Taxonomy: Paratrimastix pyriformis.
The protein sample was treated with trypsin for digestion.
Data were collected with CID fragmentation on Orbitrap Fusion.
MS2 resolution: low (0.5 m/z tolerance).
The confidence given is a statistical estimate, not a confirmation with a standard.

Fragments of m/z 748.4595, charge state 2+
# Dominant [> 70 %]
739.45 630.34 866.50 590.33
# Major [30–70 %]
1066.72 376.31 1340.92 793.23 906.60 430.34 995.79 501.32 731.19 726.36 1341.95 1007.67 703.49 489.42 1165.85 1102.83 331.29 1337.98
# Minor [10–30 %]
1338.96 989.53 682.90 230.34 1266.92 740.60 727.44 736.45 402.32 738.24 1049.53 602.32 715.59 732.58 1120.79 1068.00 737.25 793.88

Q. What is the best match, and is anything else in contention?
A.
1. (tmt)-TVAEYITLK(tmt) (99%)

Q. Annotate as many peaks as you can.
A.
y1: 376.31
y2: 489.42
y3: 590.33
y4: 703.49
y5: 866.50
y6: 995.79
y7: 1066.72
y8: 1165.85
b1: 331.29
b2: 430.34
b3: 501.32
b4: 630.34
b6: 906.60
b7: 1007.67
b8: 1120.79
y7-NH3: 1049.53
b7-H2O: 989.53
a2: 402.32
parent-H2O++: 739.45